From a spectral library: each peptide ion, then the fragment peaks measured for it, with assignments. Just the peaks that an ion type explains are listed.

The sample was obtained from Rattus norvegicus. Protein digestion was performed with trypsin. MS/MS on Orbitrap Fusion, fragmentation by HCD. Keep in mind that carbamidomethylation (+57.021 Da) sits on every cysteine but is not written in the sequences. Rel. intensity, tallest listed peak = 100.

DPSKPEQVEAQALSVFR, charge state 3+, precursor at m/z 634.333
120.0810 90 Imm-F
175.1192 51 y1
322.1892 25 y2
391.6907 30 b7++
421.2520 23 y3
505.7457 25 b9++
508.2871 80 y4
541.2584 35 b10++
605.2933 22 b11++
621.3768 94 y5
692.4072 100 y6
782.3756 50 b7
820.4703 47 y7
881.4305 60 b8
891.5071 62 y8
Match confidence: 0.99

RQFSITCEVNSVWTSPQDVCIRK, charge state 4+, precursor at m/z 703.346
133.0432 23 Imm-C(cam)
159.0916 84 Imm-W
200.1391 27 y3-NH3++
202.0824 25 NS internal
262.0856 20 TC internal
301.1510 22 VNS internal
508.2704 59 y8++
519.2694 30 b4
551.7855 48 y9++
602.3110 31 y10++
602.8103 32 y10++ 13C
632.3500 79 b5
652.8075 23 b11-H2O++
661.8091 19 b11++
695.3510 97 y11++
733.4000 51 b6
744.8818 35 y12++
788.3962 42 y13++
836.4097 21 y14-H2O++
836.9094 37 y14-NH3++
845.4207 64 y14++
893.4264 45 b7
959.4743 20 y16++
1015.5317 85 y8
1022.4715 100 b8
1102.5580 44 y9
1121.5269 27 b9
1203.6162 48 y10
1389.6832 34 y11
Match confidence: 0.99